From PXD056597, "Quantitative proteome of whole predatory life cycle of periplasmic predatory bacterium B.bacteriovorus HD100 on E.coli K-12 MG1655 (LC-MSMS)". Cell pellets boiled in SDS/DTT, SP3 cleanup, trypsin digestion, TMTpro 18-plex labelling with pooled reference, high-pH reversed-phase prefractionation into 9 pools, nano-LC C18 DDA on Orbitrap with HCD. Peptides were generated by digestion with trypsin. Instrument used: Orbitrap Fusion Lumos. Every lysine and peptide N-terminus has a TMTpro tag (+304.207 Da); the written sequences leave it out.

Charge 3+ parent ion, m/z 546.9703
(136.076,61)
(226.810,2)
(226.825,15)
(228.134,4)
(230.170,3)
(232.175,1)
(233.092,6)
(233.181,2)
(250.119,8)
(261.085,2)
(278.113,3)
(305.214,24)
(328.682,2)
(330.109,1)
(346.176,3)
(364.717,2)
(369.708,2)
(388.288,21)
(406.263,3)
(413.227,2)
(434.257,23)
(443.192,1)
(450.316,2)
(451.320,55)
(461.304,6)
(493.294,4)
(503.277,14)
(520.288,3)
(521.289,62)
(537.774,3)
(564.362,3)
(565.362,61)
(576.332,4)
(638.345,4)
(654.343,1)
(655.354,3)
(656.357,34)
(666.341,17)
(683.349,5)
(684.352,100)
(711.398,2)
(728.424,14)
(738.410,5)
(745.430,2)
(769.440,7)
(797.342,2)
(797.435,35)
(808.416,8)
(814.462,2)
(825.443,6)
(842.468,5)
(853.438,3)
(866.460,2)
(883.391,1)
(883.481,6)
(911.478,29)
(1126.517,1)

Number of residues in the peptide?
Residue count: 8.

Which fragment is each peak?
451.320 -> y1 +K; 565.362 -> y2 +N; 728.424 -> y3 +Y; 364.717 -> y3^2; 842.468 -> y4 +N; 434.257 -> b1 +E; 521.289 -> b2 +S; 684.352 -> b3 +Y; 797.435 -> b4 +L; 911.478 -> b5 +N; 711.398 -> y3-NH3; 825.443 -> y4-NH3; 413.227 -> y4-NH3^2; 503.277 -> b2-H2O; 666.341 -> b3-H2O; 406.263 -> a1; 493.294 -> a2; 656.357 -> a3; 769.440 -> a4; 883.481 -> a5; 228.134 -> int. LN; 250.119 -> int. NY-CO; 278.113 -> int. NY; 136.076 -> Imm-Y; 305.214 -> tag ion

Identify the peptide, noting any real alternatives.
ESYLNYNK
P(correct): 99%

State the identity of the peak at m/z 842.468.
Ion y4 is the peak at m/z 842.468: the last 4 residues (NYNK), charge 1+.

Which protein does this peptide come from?
Pyruvate carboxylase (Bd3861, Q6MGR3), residues 60 to 67.

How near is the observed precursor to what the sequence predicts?
The calculated m/z equals 546.9709; accordingly, the error equals -1.2 ppm.

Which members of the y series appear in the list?
y1, y2, y3 and y4.